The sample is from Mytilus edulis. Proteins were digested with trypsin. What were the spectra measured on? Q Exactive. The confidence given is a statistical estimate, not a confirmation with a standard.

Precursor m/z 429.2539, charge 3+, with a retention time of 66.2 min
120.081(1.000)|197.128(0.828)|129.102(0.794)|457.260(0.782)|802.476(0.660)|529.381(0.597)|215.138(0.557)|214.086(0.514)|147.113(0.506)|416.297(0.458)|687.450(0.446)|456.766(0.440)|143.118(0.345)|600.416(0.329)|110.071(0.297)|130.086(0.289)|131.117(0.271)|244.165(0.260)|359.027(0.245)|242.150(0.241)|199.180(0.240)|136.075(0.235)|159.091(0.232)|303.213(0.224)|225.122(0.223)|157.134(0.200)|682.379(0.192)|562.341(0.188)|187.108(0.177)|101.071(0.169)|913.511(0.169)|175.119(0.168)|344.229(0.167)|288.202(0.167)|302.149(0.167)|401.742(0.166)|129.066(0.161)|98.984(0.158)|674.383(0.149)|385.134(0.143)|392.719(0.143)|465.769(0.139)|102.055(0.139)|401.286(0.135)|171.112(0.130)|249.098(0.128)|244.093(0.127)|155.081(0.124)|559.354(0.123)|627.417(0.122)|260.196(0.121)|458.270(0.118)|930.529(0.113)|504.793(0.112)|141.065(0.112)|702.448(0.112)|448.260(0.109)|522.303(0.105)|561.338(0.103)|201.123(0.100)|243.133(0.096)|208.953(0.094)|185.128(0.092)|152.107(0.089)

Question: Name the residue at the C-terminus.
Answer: Lysine (K).

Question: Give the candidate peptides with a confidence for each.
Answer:
#1 ELLQDSALIRK | very high

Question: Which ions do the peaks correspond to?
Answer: [(101.071, "Q immonium"), (102.055, "a1"), (129.102, "y1-H2O"), (130.086, "y1-NH3"), (147.113, "y1"), (215.138, "a2"), (225.122, "b2-H2O"), (243.133, "b2"), (303.213, "y2"), (344.229, "y6^2"), (401.742, "y7^2"), (416.297, "y3"), (456.766, "y8-H2O^2"), (457.260, "y8-NH3^2"), (465.769, "y8^2"), (529.381, "y4"), (600.416, "y5"), (687.450, "y6"), (802.476, "y7"), (913.511, "y8-NH3"), (930.529, "y8")]